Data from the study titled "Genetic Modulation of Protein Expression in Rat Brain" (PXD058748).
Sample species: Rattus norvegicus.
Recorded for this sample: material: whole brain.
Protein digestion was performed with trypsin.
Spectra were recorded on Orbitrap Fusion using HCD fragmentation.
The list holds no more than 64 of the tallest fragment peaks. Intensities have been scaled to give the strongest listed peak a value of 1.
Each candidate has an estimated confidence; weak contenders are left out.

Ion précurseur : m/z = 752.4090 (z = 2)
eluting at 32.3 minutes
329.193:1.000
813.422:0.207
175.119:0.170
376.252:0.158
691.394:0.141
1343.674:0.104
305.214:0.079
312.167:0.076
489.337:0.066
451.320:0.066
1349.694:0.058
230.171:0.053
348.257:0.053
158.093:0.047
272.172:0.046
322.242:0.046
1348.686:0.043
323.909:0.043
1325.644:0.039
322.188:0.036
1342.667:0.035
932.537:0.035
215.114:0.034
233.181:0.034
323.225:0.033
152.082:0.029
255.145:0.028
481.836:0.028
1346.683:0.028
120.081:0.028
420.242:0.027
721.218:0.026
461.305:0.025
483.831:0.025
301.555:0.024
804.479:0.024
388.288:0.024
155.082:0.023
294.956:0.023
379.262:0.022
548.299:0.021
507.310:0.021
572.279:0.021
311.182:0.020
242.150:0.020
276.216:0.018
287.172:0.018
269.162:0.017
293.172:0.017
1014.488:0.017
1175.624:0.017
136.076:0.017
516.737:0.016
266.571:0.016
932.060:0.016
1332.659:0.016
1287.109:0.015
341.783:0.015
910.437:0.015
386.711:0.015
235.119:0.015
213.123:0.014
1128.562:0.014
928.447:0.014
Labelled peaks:
ion	m/z
y1 +R	175.119
y2 +P	272.172
y3 +G	329.193
y6 +AGD	572.279
y8 +LQ	813.422
y9 +D	928.447
y11 +LS	1128.562
b1 +(+304.21)-A	376.252
b2 +L	489.337
b4 +SD	691.394
b5 +L	804.479
b6 +Q	932.537
b9 +AGD	1175.624
y1-17	158.093
y2-17	255.145
y3-18	311.182
y3-17	312.167
y9-18	910.437
a1	348.257
internal GP	155.082
internal LQ	242.150
whole tag	305.214
Candidate: (+304.21)-ALSDLQAGDGPR (almost certain, 99%)
Modifications: a TMTpro tag on the N-terminus | Formula: C57[13C]7H107N17[15N]2O22 | Calculated mass: 1502.8014 Da | Precursor error: +1.4 ppm | Bonds covered: 9 of 11 | Source protein: Delphilin (Grid2ip, A0A8I6A1R4) | Position in protein: 1182-1193 | Organism: Rattus norvegicus | Observed mass: 1502.803 Da | Residues the ladder does not order: A7-D9